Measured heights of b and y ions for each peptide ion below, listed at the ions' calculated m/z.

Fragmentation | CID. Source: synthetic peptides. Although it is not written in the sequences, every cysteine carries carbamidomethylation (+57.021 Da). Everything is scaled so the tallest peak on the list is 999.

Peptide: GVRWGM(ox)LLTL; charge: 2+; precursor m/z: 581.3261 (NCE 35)
233.1496 241 "y2", 313.1983 61 "b3", 346.2336 22 "y3", 352.1709 1 "b6 2+", 408.7129 18 "b7 2+", 459.3177 108 "y4", 465.2549 200 "b8 2+", 499.2776 19 "b4", 503.2811 14 "y8 2+", 515.7787 999 "b9 2+",
552.8154 65 "y9 2+", 556.2991 11 "b5", 606.3531 6 "y5", 663.3746 7 "y6", 703.3344 48 "b6", 816.4185 81 "b7", 849.4539 64 "y7", 929.5026 490 "b8", 1005.5550 14 "y8", 1030.5503 29 "b9",
1104.6234 1 "y9"

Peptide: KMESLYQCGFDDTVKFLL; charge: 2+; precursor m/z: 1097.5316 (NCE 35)
389.1853 30 "b3", 392.2544 5 "y3", 476.2173 17 "b4", 520.3494 85 "y4", 549.2413 3 "b9 2+", 549.2975 3 "y9 2+", 589.3014 55 "b5", 619.4178 14 "y5", 680.2890 6 "b11 2+", 720.4655 41 "y6",
721.8528 17 "y12 2+", 752.3647 84 "b6", 788.3264 26 "b13 2+", 803.3845 9 "y13 2+", 835.4924 59 "y7", 837.8605 20 "b14 2+", 859.9266 6 "y14 2+", 880.4233 87 "b7", 901.9080 28 "b15 2+", 903.4426 42 "y15 2+",
950.5193 32 "y8", 975.4423 573 "b16 2+", 1031.9843 999 "b17 2+", 1040.4540 91 "b8", 1154.6093 39 "y10", 1244.5438 50 "b10", 1314.6399 49 "y11", 1359.5708 120 "b11", 1442.6985 25 "y12", 1474.5978 113 "b12",
1575.6454 32 "b13", 1605.7617 53 "y13", 1674.7139 185 "b14", 1718.8458 10 "y14", 1802.8088 25 "b15", 1805.8778 27 "y15", 1934.9204 9 "y16"

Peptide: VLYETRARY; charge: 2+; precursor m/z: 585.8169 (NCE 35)
182.0812 31 "y1", 213.1598 188 "b2", 283.1639 22 "y4 2+", 333.6877 693 "y5 2+", 338.1823 52 "y2", 376.2231 77 "b3", 398.2090 176 "y6 2+", 409.2194 203 "y3", 417.2294 12 "b7 2+", 479.7407 290 "y7 2+",
495.2800 999 "b8 2+", 536.2827 205 "y8 2+", 565.3205 33 "y4", 606.3134 16 "b5", 666.3682 98 "y5", 762.4145 154 "b6", 795.4108 88 "y6", 833.4516 89 "b7", 958.4741 98 "y7", 989.5527 6 "b8",
1071.5582 5 "y8"

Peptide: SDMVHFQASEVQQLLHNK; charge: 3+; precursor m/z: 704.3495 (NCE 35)
199.6110 2 "y3 2+", 203.0663 9 "b2", 256.1530 4 "y4 2+", 261.1557 129 "y2", 334.1067 137 "b3", 359.1549 14 "b6 2+", 376.7243 11 "y6 2+", 398.2146 193 "y3", 423.1842 35 "b7 2+", 433.1751 66 "b4",
440.7536 33 "y7 2+", 458.7027 23 "b8 2+", 490.2878 96 "y8 2+", 502.2187 37 "b9 2+", 511.2987 233 "y4", 554.8091 56 "y9 2+", 566.7401 76 "b10 2+", 570.2341 173 "b5", 598.3251 70 "y10 2+", 616.2742 68 "b11 2+",
624.3828 222 "y5", 633.8437 97 "y11 2+", 680.3035 85 "b12 2+", 697.8730 33 "y12 2+", 717.3025 113 "b6", 744.3328 122 "b13 2+", 752.4413 201 "y6", 771.4072 692 "y13 2+", 800.8748 116 "b14 2+", 839.9366 999 "y14 2+",
845.3610 142 "b7", 857.4169 53 "b15 2+", 880.4999 261 "y7", 889.4708 352 "y15 2+", 916.3982 175 "b8", 925.9464 356 "b16 2+", 954.9911 159 "y16 2+", 979.5684 102 "y8", 982.9678 103 "b17 2+", 1003.4302 67 "b9",
1012.5046 8 "y17 2+", 1108.6110 46 "y9", 1132.4728 255 "b10", 1195.6429 47 "y10", 1231.5413 127 "b11", 1266.6801 26 "y11", 1359.5997 40 "b12", 1394.7386 17 "y12", 1487.6583 12 "b13", 1541.8070 5 "y13",
1600.7424 7 "b14", 1713.8265 21 "b15"